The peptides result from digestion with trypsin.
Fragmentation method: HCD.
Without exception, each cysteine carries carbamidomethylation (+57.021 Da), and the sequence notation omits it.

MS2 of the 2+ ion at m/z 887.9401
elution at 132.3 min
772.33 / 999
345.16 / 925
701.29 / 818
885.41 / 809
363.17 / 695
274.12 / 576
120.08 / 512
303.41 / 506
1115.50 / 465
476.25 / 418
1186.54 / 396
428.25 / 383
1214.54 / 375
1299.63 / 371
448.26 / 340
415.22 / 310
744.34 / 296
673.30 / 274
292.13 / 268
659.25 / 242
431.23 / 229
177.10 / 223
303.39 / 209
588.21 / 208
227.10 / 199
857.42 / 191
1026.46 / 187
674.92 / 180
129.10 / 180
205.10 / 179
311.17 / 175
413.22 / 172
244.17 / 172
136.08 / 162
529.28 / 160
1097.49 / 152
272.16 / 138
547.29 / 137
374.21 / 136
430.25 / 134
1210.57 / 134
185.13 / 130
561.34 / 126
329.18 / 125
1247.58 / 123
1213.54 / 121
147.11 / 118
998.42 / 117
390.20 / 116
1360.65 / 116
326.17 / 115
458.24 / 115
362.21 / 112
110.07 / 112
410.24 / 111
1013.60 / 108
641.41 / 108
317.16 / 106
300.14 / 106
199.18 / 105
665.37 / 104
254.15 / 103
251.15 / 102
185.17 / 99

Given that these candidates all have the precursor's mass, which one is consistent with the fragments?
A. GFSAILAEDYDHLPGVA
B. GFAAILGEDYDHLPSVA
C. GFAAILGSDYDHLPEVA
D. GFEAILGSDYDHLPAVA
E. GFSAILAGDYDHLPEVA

E
b and y ion matches: 7 for A, 1 for B, 5 for C, 1 for D and 10 for E.

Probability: 99%
Peak assignments: 110.07 is imm. H, 120.08 is imm. F, 136.08 is imm. Y, 177.10 is a2, 205.10 is b2, 254.15 is SAI-H2O internal, 272.16 is SAI internal, 274.12 is b3-H2O, 292.13 is b3, 326.17 is PEV internal, 345.16 is b4-H2O, 363.17 is b4, 415.22 is y4, 448.26 is a5, 458.24 is b5-H2O, 476.25 is b5, 665.37 is y6, 1097.49 is y10-H2O, 1115.50 is y10, 1186.54 is y11, 1247.58 is b12, 1299.63 is y12